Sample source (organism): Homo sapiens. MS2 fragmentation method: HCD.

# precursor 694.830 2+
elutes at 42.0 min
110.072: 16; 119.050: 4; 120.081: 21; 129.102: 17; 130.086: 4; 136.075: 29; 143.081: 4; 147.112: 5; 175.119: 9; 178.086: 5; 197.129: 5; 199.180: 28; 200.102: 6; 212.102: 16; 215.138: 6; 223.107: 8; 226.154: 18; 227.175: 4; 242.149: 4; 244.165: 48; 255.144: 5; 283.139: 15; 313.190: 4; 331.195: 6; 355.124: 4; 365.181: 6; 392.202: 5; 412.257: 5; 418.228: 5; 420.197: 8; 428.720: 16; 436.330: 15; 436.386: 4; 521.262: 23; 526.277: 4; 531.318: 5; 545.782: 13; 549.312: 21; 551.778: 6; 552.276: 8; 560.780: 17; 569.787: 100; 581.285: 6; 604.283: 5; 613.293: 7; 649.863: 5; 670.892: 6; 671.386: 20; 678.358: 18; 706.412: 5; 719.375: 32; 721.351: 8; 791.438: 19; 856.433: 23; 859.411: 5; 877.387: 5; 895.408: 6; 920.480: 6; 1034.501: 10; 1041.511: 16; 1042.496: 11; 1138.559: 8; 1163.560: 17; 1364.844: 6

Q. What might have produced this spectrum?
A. YSPGGAHGMLSSPK (confident)

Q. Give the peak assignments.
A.
m/z 569.787: y(12)++
m/z 244.165: y(2)+
m/z 719.375: y(7)+
m/z 136.075: Y immonium
m/z 856.433: y(8)+
m/z 521.262: y(11)++
m/z 226.154: y(2)-H2O+
m/z 129.102: y(1)-H2O+
m/z 560.780: y(12)-H2O++
m/z 1041.511: y(11)+
m/z 110.072: H immonium
m/z 428.720: y(8)++
m/z 212.102: int. PGG
m/z 283.139: int. PGGA
m/z 1138.559: y(12)+
m/z 420.197: int. PGGAH
m/z 223.107: a(2)+
m/z 613.293: y(13)++
m/z 331.195: y(3)+
m/z 147.112: y(1)+
m/z 418.228: y(4)+
m/z 531.318: y(5)+
m/z 130.086: y(1)-NH3+
m/z 313.190: y(3)-H2O+

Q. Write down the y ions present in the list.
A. y1, y2, y3, y4, y5, y7, y8, y11, y12 and y13.

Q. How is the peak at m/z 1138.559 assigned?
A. m/z 1138.559 is assigned as y(12)+, that is, the last 12 residues (PGGAHGMLSSPK), charge 1+.

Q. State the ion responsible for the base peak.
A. Ion: y(12)++. m/z: 569.787. Corresponds to the last 12 residues (PGGAHGMLSSPK), charge 2+.

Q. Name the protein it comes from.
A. AT-rich interactive domain-containing protein 3A (ARID3A, Q99856), residues 361 to 374.